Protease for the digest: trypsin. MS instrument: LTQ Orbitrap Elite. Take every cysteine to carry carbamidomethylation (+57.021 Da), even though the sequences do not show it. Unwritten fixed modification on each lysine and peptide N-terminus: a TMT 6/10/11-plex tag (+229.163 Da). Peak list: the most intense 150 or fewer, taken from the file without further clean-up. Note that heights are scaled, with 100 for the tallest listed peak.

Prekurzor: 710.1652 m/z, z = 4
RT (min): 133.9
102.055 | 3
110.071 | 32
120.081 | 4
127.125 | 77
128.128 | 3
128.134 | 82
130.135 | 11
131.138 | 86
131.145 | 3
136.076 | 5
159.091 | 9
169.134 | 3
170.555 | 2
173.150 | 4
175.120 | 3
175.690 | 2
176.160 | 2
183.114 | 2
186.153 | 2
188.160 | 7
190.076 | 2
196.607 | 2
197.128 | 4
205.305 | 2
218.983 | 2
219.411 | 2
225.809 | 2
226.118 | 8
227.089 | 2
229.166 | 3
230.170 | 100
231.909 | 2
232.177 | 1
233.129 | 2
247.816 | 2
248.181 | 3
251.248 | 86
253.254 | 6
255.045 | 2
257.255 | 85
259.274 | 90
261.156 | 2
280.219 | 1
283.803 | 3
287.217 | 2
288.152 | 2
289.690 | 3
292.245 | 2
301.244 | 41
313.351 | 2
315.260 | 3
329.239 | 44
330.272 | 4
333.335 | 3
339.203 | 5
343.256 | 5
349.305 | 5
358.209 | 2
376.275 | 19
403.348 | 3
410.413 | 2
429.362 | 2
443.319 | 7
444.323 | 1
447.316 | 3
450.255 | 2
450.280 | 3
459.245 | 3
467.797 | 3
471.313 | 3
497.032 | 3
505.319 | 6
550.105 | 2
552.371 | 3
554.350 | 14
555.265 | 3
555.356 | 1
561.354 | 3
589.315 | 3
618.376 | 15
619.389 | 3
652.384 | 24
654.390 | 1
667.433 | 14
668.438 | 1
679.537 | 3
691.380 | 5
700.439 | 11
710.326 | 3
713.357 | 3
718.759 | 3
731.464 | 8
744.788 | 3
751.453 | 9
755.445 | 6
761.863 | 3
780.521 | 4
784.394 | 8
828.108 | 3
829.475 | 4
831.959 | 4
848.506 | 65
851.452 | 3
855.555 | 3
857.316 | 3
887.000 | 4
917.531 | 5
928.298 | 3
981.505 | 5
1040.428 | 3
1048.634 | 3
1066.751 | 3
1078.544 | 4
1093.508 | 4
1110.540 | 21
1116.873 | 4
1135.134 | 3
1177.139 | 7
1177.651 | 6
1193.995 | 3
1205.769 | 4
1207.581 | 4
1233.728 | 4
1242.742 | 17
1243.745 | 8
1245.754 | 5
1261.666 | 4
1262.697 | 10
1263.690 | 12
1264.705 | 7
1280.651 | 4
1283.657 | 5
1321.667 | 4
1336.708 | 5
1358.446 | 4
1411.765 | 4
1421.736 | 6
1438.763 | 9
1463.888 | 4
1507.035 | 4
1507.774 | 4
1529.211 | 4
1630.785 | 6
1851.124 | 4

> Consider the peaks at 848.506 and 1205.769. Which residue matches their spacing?
The residue mass of lysine (K) with a TMT 6/10/11-plex tag is 357.258, which matches the gap of 357.263.

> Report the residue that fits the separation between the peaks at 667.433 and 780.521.
The gap amounts to 113.088; the matching residue is leucine or isoleucine (L/I) at residue mass 113.084.

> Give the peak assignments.
376.275 y(1) +K, 505.319 y(2) +E, 652.384 y(3) +F, 751.453 y(4) +V, 848.506 y(5) +P, 1205.769 y(6) +K, 700.439 y(8)++ +PP, 829.475 y(10)++ +EE, 887.000 y(11)++ +D, 329.239 b(1) +V, 554.350 b(3) +PQ, 667.433 b(4) +L, 780.521 b(5) +I, 1438.763 b(10), 1048.634 b(7)-NH3, 1421.736 b(10)-NH3, 301.244 a(1), 339.203 int(PQL), 552.371 int(PPK), 102.055 immonium E, 120.081 immonium F, 230.170 cleaved tag, 127.125 tag reporter, 128.128 tag reporter, 128.134 tag reporter, 130.135 tag reporter, 131.138 tag reporter, 131.145 tag reporter, 555.356 b(3) M+1, 668.438 b(4) M+1

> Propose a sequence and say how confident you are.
{"VPQLIERDEEPPKPVFEK": 0.99}

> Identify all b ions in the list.
b1, b3, b4, b5 and b10.

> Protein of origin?
Ciliogenesis-associated TTC17-interacting protein (MGAL_10B050850, A0A8B6ELN6), residues 273 to 290.